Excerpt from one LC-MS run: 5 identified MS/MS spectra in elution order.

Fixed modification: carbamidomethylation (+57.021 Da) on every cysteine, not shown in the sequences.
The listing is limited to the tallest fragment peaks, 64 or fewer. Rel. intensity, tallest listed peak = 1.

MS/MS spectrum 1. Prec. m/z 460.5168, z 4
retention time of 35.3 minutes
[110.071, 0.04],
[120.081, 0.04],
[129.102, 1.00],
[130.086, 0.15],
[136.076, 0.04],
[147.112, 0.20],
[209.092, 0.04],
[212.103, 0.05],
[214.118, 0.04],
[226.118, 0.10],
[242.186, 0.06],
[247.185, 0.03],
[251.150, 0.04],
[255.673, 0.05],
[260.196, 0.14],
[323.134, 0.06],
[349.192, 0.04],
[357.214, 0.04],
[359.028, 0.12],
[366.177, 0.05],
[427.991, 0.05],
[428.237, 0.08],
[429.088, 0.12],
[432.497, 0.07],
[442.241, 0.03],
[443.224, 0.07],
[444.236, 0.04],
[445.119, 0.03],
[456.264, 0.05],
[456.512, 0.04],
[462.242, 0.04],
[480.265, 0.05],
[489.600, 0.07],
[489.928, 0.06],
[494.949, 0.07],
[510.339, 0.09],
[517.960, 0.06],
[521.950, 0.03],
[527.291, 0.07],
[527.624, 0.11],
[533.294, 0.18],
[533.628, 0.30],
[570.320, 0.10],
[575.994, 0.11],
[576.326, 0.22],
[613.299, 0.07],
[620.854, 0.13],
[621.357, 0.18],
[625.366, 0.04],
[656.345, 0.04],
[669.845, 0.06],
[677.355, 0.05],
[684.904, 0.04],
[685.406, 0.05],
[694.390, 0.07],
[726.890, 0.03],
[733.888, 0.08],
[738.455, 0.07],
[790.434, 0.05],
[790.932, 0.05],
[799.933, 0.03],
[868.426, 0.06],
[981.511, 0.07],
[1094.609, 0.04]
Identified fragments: 110.071 -> imm H; 129.102 -> y1-H2O; 130.086 -> y1-NH3; 136.076 -> imm Y; 147.112 -> y1; 242.186 -> b2; 255.673 -> y4 2+; 260.196 -> y2; 357.214 -> b3; 366.177 -> LDH internal; 456.264 -> precursor-NH3 4+; 456.512 -> precursor-NH3 4+ 13C; 489.600 -> b12 3+; 494.949 -> y12 3+; 510.339 -> y4; 527.291 -> b13 3+; 527.624 -> b13 3+ 13C; 533.294 -> y13 3+; 533.628 -> y13 3+ 13C; 575.994 -> y14 3+; 576.326 -> y14 3+ 13C; 620.854 -> y10 2+; 621.357 -> y10 2+ 13C; 625.366 -> y5; 684.904 -> y11 2+; 685.406 -> y11 2+ 13C; 733.888 -> b12 2+; 738.455 -> y6; 790.434 -> b13 2+; 790.932 -> y13-NH3 2+
Assignment: LKDNKPNYKLDHIIK [99%]
Modifications: none
Explained intensity: 66%

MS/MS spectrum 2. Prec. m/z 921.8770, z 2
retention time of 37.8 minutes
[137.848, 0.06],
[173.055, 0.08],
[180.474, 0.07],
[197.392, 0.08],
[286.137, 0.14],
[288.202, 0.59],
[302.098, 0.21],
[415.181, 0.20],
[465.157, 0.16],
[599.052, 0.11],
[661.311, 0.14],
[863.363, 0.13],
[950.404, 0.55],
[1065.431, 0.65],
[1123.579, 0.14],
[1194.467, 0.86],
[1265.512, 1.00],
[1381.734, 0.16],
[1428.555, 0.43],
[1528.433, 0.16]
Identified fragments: 173.055 -> GD internal; 286.137 -> b3; 288.202 -> y2; 302.098 -> GDE internal; 415.181 -> b4; 465.157 -> GDEY internal; 661.311 -> y5; 863.363 -> y7; 950.404 -> y8; 1065.431 -> y9; 1194.467 -> y10; 1265.512 -> y11; 1428.555 -> y12
Assignment: IGDEYAEDSSDEEDIR [99%]
Modifications: none
Explained intensity: 87%

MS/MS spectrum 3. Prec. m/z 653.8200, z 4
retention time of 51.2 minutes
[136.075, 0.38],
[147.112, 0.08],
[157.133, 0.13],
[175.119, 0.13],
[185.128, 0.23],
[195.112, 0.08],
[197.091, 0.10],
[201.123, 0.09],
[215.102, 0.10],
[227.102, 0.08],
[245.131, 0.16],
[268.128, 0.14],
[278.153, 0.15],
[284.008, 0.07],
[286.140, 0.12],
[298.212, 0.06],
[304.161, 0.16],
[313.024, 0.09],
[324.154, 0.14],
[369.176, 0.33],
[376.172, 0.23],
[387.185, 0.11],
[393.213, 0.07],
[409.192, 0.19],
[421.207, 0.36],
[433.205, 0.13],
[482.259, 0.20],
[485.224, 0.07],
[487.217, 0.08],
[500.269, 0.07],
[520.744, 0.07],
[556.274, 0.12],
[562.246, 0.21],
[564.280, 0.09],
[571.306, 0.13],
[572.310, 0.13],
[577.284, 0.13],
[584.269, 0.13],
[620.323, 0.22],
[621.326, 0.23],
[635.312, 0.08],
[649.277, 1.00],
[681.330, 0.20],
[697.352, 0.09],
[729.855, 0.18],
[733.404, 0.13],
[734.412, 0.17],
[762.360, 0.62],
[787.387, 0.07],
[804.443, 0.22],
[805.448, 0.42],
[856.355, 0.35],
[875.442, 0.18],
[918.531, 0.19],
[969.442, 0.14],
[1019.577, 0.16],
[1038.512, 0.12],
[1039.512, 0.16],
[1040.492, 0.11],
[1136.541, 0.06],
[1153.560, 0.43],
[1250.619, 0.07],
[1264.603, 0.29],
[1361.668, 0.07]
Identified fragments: 136.075 -> imm Y; 157.133 -> a2; 175.119 -> y1; 185.128 -> b2; 195.112 -> PP internal; 201.123 -> LS internal; 227.102 -> PE internal; 298.212 -> b3; 304.161 -> y2; 324.154 -> PPE internal; 421.207 -> PPPE internal; 433.205 -> y3; 487.217 -> PPEY internal; 562.246 -> y4; 577.284 -> b11 2+; 584.269 -> y9 2+; 649.277 -> y5; 681.330 -> y11 2+; 697.352 -> PPPEYL internal; 729.855 -> y12 2+; 762.360 -> y6; 787.387 -> b15 2+; 875.442 -> y7; 1038.512 -> y8; 1039.512 -> b10; 1136.541 -> b11-NH3; 1153.560 -> b11; 1250.619 -> b12; 1264.603 -> y10; 1361.668 -> y11
Assignment: LALPGHAESYNPPPEYLLSEEER picked at isotope +1 [90%]
Modifications: none
Explained intensity: 53%

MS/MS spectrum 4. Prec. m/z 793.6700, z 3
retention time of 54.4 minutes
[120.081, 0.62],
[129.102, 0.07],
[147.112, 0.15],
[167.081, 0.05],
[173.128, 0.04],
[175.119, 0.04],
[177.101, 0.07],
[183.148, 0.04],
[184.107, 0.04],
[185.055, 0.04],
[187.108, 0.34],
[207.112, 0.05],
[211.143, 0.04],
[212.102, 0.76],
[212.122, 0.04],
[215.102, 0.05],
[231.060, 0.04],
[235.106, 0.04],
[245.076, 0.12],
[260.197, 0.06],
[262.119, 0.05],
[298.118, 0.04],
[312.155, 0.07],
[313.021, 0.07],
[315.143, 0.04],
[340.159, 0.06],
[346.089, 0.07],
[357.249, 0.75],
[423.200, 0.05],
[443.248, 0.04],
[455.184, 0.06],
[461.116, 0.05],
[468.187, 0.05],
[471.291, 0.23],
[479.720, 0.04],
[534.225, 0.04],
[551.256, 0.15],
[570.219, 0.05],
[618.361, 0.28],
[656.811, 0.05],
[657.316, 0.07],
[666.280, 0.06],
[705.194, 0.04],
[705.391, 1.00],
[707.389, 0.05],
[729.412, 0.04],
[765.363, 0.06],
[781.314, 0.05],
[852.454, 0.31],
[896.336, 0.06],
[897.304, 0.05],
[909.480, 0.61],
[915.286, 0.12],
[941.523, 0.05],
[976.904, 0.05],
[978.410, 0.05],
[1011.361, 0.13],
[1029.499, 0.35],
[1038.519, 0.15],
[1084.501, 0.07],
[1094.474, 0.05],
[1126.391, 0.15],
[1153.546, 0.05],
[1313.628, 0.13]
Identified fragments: 120.081 -> imm F; 129.102 -> y1-H2O; 147.112 -> y1; 183.148 -> PL-CO internal; 184.107 -> PN-CO internal; 187.108 -> a2; 207.112 -> FS-CO internal; 211.143 -> PL internal; 212.102 -> PN internal; 215.102 -> b2; 231.060 -> DD internal; 235.106 -> FS internal; 245.076 -> DE internal; 260.197 -> y2; 262.119 -> FN internal; 312.155 -> b3; 340.159 -> PNQ internal; 346.089 -> DDD internal; 357.249 -> y3; 423.200 -> PNPN internal; 455.184 -> PNQD internal; 461.116 -> DDDD internal; 471.291 -> y4; 551.256 -> PNPNQ internal; 618.361 -> y5; 666.280 -> PNPNQD internal; 705.391 -> y6; 852.454 -> y7; 909.480 -> y8; 976.904 -> y17 2+; 1038.519 -> y9; 1153.546 -> y10
Assignment: DVPNPNQDDDDDEGFSFNPLK picked at isotope +1 [85%]
Modifications: none
Explained intensity: 75%

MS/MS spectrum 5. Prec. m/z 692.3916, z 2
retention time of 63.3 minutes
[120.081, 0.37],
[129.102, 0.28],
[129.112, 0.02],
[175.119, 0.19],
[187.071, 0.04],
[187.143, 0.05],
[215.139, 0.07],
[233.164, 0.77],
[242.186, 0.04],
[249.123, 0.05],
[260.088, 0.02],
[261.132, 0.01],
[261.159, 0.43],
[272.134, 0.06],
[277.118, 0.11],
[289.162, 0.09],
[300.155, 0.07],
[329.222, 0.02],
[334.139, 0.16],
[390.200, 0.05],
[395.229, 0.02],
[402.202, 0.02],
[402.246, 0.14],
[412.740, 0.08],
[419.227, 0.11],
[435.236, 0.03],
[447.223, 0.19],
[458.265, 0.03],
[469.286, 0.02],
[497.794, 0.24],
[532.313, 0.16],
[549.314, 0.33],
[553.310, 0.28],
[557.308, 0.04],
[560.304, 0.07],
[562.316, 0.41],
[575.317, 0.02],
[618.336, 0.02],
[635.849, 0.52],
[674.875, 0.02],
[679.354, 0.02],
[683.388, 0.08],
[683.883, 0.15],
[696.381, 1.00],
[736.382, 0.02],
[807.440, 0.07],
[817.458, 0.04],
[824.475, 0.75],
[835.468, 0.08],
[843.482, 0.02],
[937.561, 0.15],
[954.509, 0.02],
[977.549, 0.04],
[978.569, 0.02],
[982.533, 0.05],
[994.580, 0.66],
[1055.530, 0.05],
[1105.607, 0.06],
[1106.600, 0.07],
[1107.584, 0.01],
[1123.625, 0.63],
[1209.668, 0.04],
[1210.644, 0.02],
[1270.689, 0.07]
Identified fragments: 120.081 -> imm F; 129.112 -> imm R; 175.119 -> y1; 187.071 -> EG internal; 233.164 -> a2; 242.186 -> LK internal; 249.123 -> FE-CO internal; 261.159 -> b2; 272.134 -> y2-NH3; 277.118 -> FE internal; 289.162 -> y2; 300.155 -> EGL internal; 334.139 -> FEG internal; 390.200 -> b3; 402.246 -> y3; 412.740 -> y6 2+; 419.227 -> a4; 447.223 -> b4; 469.286 -> y7 2+; 497.794 -> y8 2+; 532.313 -> a5; 549.314 -> y4; 553.310 -> y9-H2O 2+; 560.304 -> b5; 562.316 -> y9 2+; 635.849 -> y10 2+; 679.354 -> y5-NH3; 683.388 -> precursor-H2O 2+; 683.883 -> precursor-NH3 2+; 696.381 -> y5; 817.458 -> b7-H2O; 824.475 -> y6; 835.468 -> b7; 937.561 -> y7; 977.549 -> y8-NH3; 982.533 -> b8; 994.580 -> y8; 1105.607 -> y9-H2O; 1106.600 -> y9-NH3; 1123.625 -> y9; 1209.668 -> b10; 1270.689 -> y10
Assignment: LFEGLKFFLNR [99%]
Modifications: none
Explained intensity: 91%

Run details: Source species: Homo sapiens. Protease used: trypsin. Fragment ions were generated by HCD.